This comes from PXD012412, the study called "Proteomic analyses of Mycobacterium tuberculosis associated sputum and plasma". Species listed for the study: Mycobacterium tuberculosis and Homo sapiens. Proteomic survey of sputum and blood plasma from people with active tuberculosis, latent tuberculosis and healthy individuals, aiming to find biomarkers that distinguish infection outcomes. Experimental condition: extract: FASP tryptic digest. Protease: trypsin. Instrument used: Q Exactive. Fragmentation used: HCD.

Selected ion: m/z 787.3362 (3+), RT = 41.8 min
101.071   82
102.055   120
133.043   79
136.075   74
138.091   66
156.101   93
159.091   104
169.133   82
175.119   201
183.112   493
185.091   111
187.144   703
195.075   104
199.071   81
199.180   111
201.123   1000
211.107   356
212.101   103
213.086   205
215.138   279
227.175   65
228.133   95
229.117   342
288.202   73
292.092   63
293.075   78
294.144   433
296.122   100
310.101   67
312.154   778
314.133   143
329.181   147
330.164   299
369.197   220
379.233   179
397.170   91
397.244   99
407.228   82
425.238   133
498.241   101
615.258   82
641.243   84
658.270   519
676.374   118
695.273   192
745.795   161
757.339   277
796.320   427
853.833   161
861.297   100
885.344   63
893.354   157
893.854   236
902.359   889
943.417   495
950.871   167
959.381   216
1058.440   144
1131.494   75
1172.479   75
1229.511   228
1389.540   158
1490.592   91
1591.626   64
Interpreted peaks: y1 +R 175.12, y2 +H[Carbamidomethyl] 369.20, y3 +E 498.24, y4 +C[Carbamidomethyl] 658.27, y5 +V 757.34, y6 +W 943.42, y7 +D 1058.44, y8 +N 1172.48, y9 +G 1229.51, y9²⁺ 615.26, y10 +C[Carbamidomethyl] 1389.54, y10²⁺ 695.27, y11 +T 1490.59, y11²⁺ 745.80, y12 +T 1591.63, y12²⁺ 796.32, y13²⁺ +D 853.83, y14²⁺ +P 902.36, y15²⁺ +N 959.38, b2 +EV 229.12, b3 +T 330.16, b10 1131.49, y4-NH3 641.24, y14-H2O²⁺ 893.35, y14-NH3²⁺ 893.85, y15-NH3²⁺ 950.87, b2-H2O 211.11, b3-H2O 312.15, b4-H2O 425.24, a1 102.06, a2 201.12, int(PD-CO) 185.09, int(TI-CO) 187.14, int(NP) 212.10, int(PD) 213.09, int(TI) 215.14, int(IN) 228.13, int(PDT-H2O) 296.12, int(PDT) 314.13, int(TIN) 329.18, imm C(cam) 133.04, imm W 159.09
Peptide call: EVTINPDTTC[Carbamidomethyl]GNDWVC[Carbamidomethyl]EH[Carbamidomethyl]R
P(correct): 90%
Other candidates: -
Molecular formula: C96H146N30O36S2
Calculated monoisotopic mass: 2358.9957 Da
Precursor mass error: -3.8 ppm
Share of listed intensity explained: 80%
Residues the ladder does not order: E1-V2